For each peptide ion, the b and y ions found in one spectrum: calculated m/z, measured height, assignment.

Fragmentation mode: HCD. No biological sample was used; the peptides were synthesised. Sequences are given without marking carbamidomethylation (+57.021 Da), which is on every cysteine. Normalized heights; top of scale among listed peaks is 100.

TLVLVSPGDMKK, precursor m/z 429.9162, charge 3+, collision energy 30
	147.113	27 = y1
	215.139	78 = b2
	275.208	9 = y2
	314.207	24 = b3
	338.178	54 = y6++
	381.694	27 = y7++
	406.248	15 = y3
	427.292	12 = b4
	431.229	7 = y8++
	487.771	8 = y9++
	521.275	2 = y4
	526.360	2 = b5
	537.305	7 = y10++
	578.297	21 = y5
	675.349	91 = y6
	762.381	100 = y7
	861.450	64 = y8
	974.534	11 = y9

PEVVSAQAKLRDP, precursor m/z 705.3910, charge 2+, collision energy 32
	116.071	7 = y1
	227.103	99 = b2
	326.171	100 = b3
	387.199	10 = y3
	425.239	25 = b4
	493.275	11 = y9++
	500.283	16 = y4
	512.271	9 = b5
	542.809	14 = y10++
	590.346	12 = b11++
	592.343	31 = y11++
	628.378	16 = y5
	647.859	59 = b12++
	656.865	41 = y12++
	699.415	23 = y6
	782.404	4 = b8
	827.473	28 = y7
	898.510	29 = y8
	985.543	96 = y9
	1084.611	59 = y10
	1183.679	30 = y11
	1312.722	9 = y12

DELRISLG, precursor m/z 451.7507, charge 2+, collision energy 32
	189.123	26 = y2
	245.077	36 = b2
	257.635	7 = b4++
	276.155	3 = y3
	314.177	1 = b5++
	357.693	6 = b6++
	358.161	2 = b3
	514.262	44 = b4
	545.341	27 = y5
	627.346	20 = b5
	658.425	91 = y6
	714.378	100 = b6
	787.467	2 = y7
	827.462	5 = b7

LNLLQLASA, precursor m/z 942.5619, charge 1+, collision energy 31
	177.087	4 = y2
	228.134	71 = b2
	341.218	100 = b3
	454.302	24 = b4
	489.267	6 = y5
	582.361	30 = b5
	695.445	17 = b6
	766.482	8 = b7

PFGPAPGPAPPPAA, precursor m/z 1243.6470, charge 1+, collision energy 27
	355.198	5 = y4
	452.250	73 = y5
	470.240	12 = b5
	567.293	8 = b6
	620.340	3 = y7
	624.314	12 = b7
	677.362	3 = y8
	721.367	6 = b8
	774.414	88 = y9
	792.404	100 = b9
	889.457	23 = b10
	942.504	8 = y11
	986.509	8 = b11
	999.526	21 = y12
	1154.599	11 = b13

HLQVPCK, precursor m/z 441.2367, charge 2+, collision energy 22
	147.113	19 = y1
	251.150	100 = b2
	288.169	4 = b5++
	307.143	12 = y2
	368.184	1 = b6++
	372.707	2 = y6++
	379.209	14 = b3
	404.196	81 = y3
	478.277	57 = b4
	503.265	16 = y4
	575.330	6 = b5
	631.323	83 = y5
	735.361	25 = b6
	744.407	59 = y6

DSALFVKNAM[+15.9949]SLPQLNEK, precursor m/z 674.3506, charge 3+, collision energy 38
	147.113	15 = y1
	203.066	19 = b2
	274.103	32 = b3
	276.155	12 = y2
	364.701	12 = y6++
	387.187	15 = b4
	390.198	31 = y3
	503.282	31 = y4
	534.256	7 = b5
	631.341	7 = y5
	633.324	3 = b6
	647.329	3 = b12++
	694.864	5 = y12++
	728.394	100 = y6
	841.478	3 = y7
	875.462	3 = b8
	928.510	8 = y8
	946.499	3 = b9
	1075.545	3 = y9
	1260.625	5 = y11

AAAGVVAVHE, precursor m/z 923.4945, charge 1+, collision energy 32
	143.081	5 = b2
	214.119	12 = b3
	271.140	26 = b4
	285.119	100 = y2
	370.208	46 = b5
	384.188	23 = y3
	455.225	25 = y4
	469.277	42 = b6
	540.314	48 = b7
	554.293	13 = y5
	639.382	9 = b8
	776.441	8 = b9